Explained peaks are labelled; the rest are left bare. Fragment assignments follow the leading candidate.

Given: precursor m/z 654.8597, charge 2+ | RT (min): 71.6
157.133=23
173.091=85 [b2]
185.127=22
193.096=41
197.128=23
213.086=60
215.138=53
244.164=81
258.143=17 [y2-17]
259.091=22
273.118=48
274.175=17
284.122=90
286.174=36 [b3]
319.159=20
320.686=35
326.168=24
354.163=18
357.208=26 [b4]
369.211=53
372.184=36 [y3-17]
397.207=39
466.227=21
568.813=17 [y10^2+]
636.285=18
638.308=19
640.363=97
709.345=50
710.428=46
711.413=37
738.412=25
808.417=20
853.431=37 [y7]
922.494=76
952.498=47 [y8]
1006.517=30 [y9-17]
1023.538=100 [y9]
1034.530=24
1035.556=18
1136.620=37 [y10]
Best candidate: TAIAVDTIINQK plus a sodium ion in place of a proton (+21.982 Da), site not determined - 40%; or other - 60%

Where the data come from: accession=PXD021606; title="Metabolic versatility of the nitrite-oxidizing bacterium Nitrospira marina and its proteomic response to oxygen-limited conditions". The origin of the sample is Nitrospira marina Nb-295. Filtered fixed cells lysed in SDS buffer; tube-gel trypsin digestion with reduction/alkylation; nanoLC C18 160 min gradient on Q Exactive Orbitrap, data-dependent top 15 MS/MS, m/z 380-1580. Experimental condition: strain: Nb-295; material: cells. Protease for the digest: trypsin. Analysis was carried out on Q Exactive.